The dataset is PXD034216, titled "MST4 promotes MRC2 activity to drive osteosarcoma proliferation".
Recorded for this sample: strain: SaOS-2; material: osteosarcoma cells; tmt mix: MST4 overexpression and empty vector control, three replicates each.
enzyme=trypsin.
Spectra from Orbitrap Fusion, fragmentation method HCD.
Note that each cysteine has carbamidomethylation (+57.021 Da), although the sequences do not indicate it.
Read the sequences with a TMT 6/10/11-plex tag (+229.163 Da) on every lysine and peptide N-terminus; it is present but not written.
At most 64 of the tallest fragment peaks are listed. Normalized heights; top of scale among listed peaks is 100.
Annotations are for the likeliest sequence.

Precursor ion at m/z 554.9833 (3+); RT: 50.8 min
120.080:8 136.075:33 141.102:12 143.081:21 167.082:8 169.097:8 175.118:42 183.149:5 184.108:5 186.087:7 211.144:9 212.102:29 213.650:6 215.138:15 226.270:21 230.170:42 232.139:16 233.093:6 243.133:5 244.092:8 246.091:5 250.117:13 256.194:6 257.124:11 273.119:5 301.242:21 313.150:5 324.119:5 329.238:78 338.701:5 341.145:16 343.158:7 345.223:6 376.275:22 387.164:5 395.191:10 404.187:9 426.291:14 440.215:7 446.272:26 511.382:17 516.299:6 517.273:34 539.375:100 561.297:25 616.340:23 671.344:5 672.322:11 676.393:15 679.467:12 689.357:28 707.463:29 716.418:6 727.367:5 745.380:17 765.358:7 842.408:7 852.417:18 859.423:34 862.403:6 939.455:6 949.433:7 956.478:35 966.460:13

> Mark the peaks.
- y1+ +R, 175.118
- y3+ +ND, 404.187
- y4+ +L, 517.273
- y5+ +V, 616.340
- y6+ +E, 745.380
- y7+ +N, 859.423
- y8+ +P, 956.478
- b1+ +V, 329.238
- b2+ +P, 426.291
- b3+ +I, 539.375
- b5+ +PA, 707.463
- y2-NH3+, 273.119
- y3-NH3+, 387.164
- y6-H2O+, 727.367
- y8-NH3+, 939.455
- a1+, 301.242
- a3+, 511.382
- a5+, 679.467
- int. PA-CO, 141.102
- int. PA, 169.097
- int. PI-CO, 183.149
- int. PN-CO, 184.108
- int. PI, 211.144
- int. PN, 212.102
- int. NE, 244.092
- int. PNE, 341.145
- int. NEV, 343.158
- int. PNEV, 440.215
- whole tag, 230.170

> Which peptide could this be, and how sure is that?
#1 VPIPAPNEVLNDR (0.99)

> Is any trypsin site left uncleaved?
No, none.

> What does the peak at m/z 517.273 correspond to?
m/z 517.273 corresponds to y4+, i.e. the last 4 residues (LNDR), charge 1+.